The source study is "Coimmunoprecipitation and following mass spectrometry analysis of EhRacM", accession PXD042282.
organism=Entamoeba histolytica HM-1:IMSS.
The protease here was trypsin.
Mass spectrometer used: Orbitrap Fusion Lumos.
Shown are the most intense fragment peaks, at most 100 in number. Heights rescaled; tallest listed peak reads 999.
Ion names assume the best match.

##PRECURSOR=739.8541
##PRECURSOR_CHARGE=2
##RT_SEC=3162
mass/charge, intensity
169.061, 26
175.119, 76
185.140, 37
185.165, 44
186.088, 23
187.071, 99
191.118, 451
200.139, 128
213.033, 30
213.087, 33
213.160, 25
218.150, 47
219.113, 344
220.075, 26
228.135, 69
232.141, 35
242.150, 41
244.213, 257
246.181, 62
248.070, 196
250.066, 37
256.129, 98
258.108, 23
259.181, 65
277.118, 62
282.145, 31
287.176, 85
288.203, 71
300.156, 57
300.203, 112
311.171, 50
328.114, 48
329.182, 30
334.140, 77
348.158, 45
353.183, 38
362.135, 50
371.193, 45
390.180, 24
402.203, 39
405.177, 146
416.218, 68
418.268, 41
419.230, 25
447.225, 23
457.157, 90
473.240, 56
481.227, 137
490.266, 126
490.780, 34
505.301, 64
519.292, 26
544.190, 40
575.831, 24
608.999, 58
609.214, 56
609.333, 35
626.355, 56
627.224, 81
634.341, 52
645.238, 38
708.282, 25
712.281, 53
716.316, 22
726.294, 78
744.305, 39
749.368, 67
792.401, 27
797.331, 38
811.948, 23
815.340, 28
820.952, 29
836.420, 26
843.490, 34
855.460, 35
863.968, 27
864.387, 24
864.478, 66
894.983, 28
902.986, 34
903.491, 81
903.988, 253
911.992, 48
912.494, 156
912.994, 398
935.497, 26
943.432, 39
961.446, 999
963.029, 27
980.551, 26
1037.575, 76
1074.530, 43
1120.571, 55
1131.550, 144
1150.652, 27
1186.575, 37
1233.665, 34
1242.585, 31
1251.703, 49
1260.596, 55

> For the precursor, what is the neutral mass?
(m/z − 1.00728) × 2 = 1477.694 Da.

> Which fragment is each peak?
218.150  y2 +AK
418.268  y4 +TV
505.301  y5 +S
634.341  y6 +E
749.368  y7 +D
864.387  y8 +D
961.446  y9 +P
481.227  y9^2
1074.530  y10 +L
1131.550  y11 +G
1260.596  y12 +E
219.113  b2 +AF
348.158  b3 +E
405.177  b4 +G
200.139  y2-H2O
943.432  y9-H2O
1242.585  y12-H2O
191.118  a2
282.145  internal-EGL-H2O
300.156  internal-EGL
328.114  internal-PDD
334.140  internal-FEG
447.225  internal-FEGL
457.157  internal-PDDE
544.190  internal-PDDES
645.238  internal-PDDEST

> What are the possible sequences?
1. AFEGLPDDESTVAK (0.99)

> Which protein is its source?
Cation-transporting P-typeATPase, putative (EHI_065670, C4LZY3), residues 857 to 870.

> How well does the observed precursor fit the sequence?
The calculated value is m/z 739.8541, and the resulting error is 0.0 ppm.